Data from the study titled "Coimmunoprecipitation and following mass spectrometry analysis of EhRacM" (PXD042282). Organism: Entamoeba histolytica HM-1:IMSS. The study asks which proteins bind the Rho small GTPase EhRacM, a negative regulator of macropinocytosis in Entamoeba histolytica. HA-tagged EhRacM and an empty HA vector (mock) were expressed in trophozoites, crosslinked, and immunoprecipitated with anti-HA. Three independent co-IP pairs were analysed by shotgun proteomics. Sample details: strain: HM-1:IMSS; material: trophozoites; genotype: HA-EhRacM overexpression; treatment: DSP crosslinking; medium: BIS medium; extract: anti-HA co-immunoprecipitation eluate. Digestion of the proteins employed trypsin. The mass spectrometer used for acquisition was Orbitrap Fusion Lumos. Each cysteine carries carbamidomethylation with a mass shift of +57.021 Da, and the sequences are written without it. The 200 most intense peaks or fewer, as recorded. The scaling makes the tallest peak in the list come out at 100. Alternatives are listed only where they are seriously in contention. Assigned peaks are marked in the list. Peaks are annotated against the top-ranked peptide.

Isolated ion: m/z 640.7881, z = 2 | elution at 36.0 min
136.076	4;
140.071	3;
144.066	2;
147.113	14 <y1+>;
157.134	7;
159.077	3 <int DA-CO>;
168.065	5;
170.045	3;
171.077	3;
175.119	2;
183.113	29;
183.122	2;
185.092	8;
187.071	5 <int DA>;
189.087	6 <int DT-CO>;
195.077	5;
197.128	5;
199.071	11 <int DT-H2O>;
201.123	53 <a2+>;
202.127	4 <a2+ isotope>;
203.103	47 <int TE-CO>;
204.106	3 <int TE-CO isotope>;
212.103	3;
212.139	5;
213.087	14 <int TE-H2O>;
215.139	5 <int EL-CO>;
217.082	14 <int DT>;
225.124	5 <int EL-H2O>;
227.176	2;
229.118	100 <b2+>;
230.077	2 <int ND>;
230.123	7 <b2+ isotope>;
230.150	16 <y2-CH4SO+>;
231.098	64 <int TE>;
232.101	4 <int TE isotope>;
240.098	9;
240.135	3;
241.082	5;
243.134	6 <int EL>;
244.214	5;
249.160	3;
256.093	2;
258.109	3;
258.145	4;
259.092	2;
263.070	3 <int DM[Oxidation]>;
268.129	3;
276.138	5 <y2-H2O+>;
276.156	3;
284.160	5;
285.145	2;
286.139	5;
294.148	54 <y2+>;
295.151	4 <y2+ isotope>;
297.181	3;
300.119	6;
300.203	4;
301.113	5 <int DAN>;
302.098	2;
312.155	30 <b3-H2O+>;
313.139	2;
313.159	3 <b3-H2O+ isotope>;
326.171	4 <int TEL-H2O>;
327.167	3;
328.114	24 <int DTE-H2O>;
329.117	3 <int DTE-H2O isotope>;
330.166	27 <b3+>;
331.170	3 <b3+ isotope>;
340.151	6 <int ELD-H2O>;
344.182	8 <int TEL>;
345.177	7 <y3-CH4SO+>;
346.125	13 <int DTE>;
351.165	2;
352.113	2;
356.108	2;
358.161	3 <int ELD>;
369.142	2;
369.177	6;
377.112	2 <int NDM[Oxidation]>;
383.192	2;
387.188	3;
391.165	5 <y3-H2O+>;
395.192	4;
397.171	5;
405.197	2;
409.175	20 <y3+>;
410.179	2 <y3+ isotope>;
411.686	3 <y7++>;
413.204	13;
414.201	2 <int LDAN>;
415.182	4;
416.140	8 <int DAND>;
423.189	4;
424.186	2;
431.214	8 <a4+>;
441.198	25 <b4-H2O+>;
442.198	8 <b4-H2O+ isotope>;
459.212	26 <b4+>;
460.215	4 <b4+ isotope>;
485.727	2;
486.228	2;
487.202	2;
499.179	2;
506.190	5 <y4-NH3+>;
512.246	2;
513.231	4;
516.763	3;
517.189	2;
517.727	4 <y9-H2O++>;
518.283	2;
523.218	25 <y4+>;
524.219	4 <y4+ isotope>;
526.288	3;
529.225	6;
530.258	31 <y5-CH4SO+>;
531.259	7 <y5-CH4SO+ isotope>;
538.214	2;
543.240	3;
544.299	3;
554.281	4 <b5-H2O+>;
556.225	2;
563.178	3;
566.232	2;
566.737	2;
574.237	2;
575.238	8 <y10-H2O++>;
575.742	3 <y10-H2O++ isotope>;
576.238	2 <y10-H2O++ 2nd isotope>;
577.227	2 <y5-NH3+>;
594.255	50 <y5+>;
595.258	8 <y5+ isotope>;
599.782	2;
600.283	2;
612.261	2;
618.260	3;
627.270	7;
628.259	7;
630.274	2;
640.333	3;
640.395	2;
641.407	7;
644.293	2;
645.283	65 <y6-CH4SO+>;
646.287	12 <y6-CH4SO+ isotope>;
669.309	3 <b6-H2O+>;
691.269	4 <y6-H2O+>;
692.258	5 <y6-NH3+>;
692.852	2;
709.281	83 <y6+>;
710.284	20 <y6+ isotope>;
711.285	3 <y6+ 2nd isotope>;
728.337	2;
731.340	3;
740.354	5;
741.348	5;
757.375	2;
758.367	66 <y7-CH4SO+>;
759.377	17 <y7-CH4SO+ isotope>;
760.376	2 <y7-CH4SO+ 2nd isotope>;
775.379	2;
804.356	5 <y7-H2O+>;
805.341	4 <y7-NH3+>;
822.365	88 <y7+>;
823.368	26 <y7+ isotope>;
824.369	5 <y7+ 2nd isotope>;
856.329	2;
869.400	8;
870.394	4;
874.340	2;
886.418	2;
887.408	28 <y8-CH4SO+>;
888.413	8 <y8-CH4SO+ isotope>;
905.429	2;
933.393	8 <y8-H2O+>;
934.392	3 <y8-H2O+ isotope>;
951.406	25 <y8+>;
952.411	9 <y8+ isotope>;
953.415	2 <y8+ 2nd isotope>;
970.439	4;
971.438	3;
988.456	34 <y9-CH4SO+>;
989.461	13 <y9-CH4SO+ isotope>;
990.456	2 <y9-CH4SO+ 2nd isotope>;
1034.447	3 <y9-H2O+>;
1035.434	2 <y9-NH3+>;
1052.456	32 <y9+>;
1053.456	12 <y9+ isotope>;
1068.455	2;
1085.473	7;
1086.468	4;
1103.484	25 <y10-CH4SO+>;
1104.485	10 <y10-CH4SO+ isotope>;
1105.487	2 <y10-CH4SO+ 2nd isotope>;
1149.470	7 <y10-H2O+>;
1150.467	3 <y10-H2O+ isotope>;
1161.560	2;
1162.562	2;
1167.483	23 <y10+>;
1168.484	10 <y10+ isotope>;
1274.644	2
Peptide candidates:
#1 LDTELDANDM[Oxidation]K (prob. 99%)
Backbone bonds with an ion: 10 of 10
Precursor neutral mass: 1279.562 Da
Residues whose order the peaks leave open: none
Probable co-eluting peptide: EQEEQLEKEQEIEEK (3+), giving 258.109 b2+ | 276.156 y2+ | 405.197 y3+ | 518.283 y4+ | 775.379 y6+ | 1161.560 y9+ | 1274.644 y10+